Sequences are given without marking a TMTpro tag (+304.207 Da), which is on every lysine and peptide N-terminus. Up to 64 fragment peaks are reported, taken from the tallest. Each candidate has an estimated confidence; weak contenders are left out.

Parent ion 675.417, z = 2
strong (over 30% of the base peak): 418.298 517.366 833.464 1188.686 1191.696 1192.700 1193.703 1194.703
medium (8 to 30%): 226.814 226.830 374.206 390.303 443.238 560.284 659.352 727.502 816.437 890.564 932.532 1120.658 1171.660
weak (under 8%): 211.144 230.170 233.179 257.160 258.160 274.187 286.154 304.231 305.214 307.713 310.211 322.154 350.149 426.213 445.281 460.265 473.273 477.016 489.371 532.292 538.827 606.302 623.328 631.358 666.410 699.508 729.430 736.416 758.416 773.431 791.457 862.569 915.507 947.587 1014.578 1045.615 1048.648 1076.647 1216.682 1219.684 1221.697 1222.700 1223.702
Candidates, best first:
1. IVPLYWVR - almost certain
Modified residues: only the fixed ones; Calculated mass: 1348.8192 Da; Explained intensity: 40%; Bond coverage: 6 of 7; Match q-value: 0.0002; Source protein: cytochrome-c oxidase (fixN, Q6MK05); Organism: Bdellovibrio bacteriovorus; Neutral mass: 1348.819 Da
Ions assigned:
b2	517.366
b1	418.298
y6	833.464
b4	727.502
b5	890.564
y7	932.532
a1	390.303
y6-NH3	816.437
y3-NH3	443.238
PLY internal	374.206
PLYW internal	560.284
PLYWV internal	659.352
y2-NH3	257.160
intact tag	305.214
a5	862.569
y3	460.265
y4-NH3	606.302
y4	623.328
a4	699.508
y7-NH3	915.507
b6	1076.647
y2	274.187
a2	489.371
a6	1048.648
prec-H2O 2+	666.410
y5	736.416
VPL internal	310.211
VPLY internal	473.273

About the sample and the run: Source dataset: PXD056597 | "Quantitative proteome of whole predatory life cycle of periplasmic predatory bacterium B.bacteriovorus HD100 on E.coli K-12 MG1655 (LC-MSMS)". Species of origin: Bdellovibrio bacteriovorus HD100. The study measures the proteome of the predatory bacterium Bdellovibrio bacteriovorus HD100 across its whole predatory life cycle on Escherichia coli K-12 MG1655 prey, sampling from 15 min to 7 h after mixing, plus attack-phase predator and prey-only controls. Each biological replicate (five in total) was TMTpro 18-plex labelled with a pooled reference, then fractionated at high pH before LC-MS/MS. The sample: strain: HD100 and K-12 MG1655; material: cell pellet; genotype: wild type; medium: Ca/HEPES buffer. Digestion of the proteins employed trypsin. Spectrometer: Orbitrap Fusion Lumos.